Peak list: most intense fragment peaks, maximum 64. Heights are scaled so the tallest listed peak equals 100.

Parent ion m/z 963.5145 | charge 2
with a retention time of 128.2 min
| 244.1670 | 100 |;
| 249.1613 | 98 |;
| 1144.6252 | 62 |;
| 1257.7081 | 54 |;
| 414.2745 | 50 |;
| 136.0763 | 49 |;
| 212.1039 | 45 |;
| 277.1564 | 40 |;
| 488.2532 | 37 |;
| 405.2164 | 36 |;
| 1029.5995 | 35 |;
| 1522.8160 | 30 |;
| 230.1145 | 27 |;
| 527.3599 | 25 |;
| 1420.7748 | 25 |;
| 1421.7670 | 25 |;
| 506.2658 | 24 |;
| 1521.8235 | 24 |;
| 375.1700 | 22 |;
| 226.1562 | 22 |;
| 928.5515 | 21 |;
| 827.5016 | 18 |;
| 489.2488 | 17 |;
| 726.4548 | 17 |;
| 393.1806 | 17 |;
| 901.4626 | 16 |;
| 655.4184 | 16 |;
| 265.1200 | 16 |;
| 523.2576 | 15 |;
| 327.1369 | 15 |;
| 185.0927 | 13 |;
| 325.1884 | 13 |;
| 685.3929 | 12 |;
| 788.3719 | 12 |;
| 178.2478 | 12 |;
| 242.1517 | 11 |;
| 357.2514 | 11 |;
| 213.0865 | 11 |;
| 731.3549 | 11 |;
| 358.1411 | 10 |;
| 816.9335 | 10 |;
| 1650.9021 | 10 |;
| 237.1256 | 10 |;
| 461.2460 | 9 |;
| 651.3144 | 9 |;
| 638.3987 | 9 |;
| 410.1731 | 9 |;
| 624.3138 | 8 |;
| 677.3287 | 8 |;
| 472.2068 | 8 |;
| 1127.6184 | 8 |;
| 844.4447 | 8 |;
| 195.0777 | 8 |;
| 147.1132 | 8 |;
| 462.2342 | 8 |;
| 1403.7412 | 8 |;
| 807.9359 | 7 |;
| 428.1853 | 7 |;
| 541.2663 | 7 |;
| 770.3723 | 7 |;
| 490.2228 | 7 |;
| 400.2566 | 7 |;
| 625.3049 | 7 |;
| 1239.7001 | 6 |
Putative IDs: {"YIQTYLDTTTAQIGLPK": "99%"}
Precursor error: -0.1 ppm
From protein: Peptidase A1 domain-containing protein (asp-14, Q94271)
Residues: 251-267
Protein's organism: Caenorhabditis elegans
Measured neutral mass: 1925.014 Da
Residues the ladder does not order: Y1-I2
Fragment matches:
| 244.1670 | 100 | [y2];
| 249.1613 | 98 | [a2];
| 1144.6252 | 62 | [y11];
| 1257.7081 | 54 | [y12];
| 414.2745 | 50 | [y4];
| 136.0763 | 49 | [Y immonium];
| 212.1039 | 45 | [internal-QT-H2O];
| 277.1564 | 40 | [b2];
| 488.2532 | 37 | [b4-H2O];
| 405.2164 | 36 | [b3];
| 1029.5995 | 35 | [y10];
| 1522.8160 | 30 | [y14 M+1];
| 230.1145 | 27 | [internal-QT];
| 527.3599 | 25 | [y5];
| 1420.7748 | 25 | [y13];
| 1421.7670 | 25 | [y13 M+1];
| 506.2658 | 24 | [b4];
| 1521.8235 | 24 | [y14];
| 375.1700 | 22 | [internal-QTY-H2O];
| 226.1562 | 22 | [y2-H2O];
| 928.5515 | 21 | [y9];
| 827.5016 | 18 | [y8];
| 489.2488 | 17 | [n/a];
| 726.4548 | 17 | [y7];
| 393.1806 | 17 | [internal-QTY];
| 901.4626 | 16 | [n/a];
| 655.4184 | 16 | [y6];
| 265.1200 | 16 | [internal-TY];
| 523.2576 | 15 | [n/a];
| 327.1369 | 15 | [n/a];
| 185.0927 | 13 | [n/a];
| 325.1884 | 13 | [n/a];
| 685.3929 | 12 | [n/a];
| 788.3719 | 12 | [n/a];
| 178.2478 | 12 | [n/a];
| 242.1517 | 11 | [internal-IQ];
| 357.2514 | 11 | [y3];
| 213.0865 | 11 | [n/a];
| 731.3549 | 11 | [n/a];
| 358.1411 | 10 | [n/a];
| 816.9335 | 10 | [y15-NH3++];
| 1650.9021 | 10 | [n/a];
| 237.1256 | 10 | [internal-TY-CO];
| 461.2460 | 9 | [n/a];
| 651.3144 | 9 | [b5-H2O];
| 638.3987 | 9 | [n/a];
| 410.1731 | 9 | [n/a];
| 624.3138 | 8 | [n/a];
| 677.3287 | 8 | [n/a];
| 472.2068 | 8 | [n/a];
| 1127.6184 | 8 | [n/a];
| 844.4447 | 8 | [n/a];
| 195.0777 | 8 | [n/a];
| 147.1132 | 8 | [y1];
| 462.2342 | 8 | [n/a];
| 1403.7412 | 8 | [y13-NH3];
| 807.9359 | 7 | [n/a];
| 428.1853 | 7 | [n/a];
| 541.2663 | 7 | [n/a];
| 770.3723 | 7 | [n/a];
| 490.2228 | 7 | [n/a];
| 400.2566 | 7 | [n/a];
| 625.3049 | 7 | [n/a];
| 1239.7001 | 6 | [y12-H2O]

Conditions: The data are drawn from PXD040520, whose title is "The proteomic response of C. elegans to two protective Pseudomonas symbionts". Sample species: Caenorhabditis elegans. The sample: material: whole body; genotype: wild type; treatment: Pseudomonas lurida MYb11; time: 12 h post L4 (young adult); medium: peptone-free medium plates. The proteins underwent trypsin digestion. These are HCD spectra acquired on Orbitrap Fusion Lumos.